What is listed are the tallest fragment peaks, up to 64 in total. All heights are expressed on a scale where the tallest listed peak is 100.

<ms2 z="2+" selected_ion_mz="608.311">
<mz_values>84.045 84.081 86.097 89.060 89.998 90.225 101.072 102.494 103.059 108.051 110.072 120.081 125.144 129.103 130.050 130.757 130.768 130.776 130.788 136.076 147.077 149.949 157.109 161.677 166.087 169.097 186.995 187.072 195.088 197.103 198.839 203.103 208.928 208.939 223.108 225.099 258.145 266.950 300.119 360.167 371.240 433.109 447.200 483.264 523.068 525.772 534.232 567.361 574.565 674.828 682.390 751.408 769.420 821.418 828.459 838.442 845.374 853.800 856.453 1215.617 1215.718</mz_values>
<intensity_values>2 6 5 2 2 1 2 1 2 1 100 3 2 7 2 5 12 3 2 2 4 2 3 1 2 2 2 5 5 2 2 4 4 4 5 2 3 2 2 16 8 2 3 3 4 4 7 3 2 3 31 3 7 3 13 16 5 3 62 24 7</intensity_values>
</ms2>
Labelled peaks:
  110.072 immonium H
  856.453 b8
  682.390 b6
  1215.617 p
  838.442 b8-H2O
  360.167 y3
  828.459 a8
  371.240 b3
  769.420 b7
  534.232 y5
  195.088 internal HG
  86.097 immonium L/I
  845.374 y8
  223.108 y2
  525.772 b10++
  567.361 b5
  751.408 b7-H2O
  120.081 immonium F
  447.200 y4
  197.103 internal SH-CO
  225.099 internal SH
  166.087 y1
Top candidate: RTLPVDSSHGF
ID confidence: firm
Modifications: none
Chemical formula: C53H82N16O17
Monoisotopic mass: 1214.6044 Da
Matched intensity: 73%
Bond coverage: 7 of 10
Protein's organism: Homo sapiens

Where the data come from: Organism of origin: Homo sapiens. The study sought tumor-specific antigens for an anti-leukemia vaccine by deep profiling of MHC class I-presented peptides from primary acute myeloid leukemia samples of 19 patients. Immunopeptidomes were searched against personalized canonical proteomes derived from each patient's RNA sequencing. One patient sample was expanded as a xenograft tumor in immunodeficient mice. Experimental condition: material: leukemic blasts; clinical group: acute myeloid leukemia; extract: MHC class I peptides. Enzyme: none (no digestion step). Tandem mass spectra were obtained on Q Exactive HF.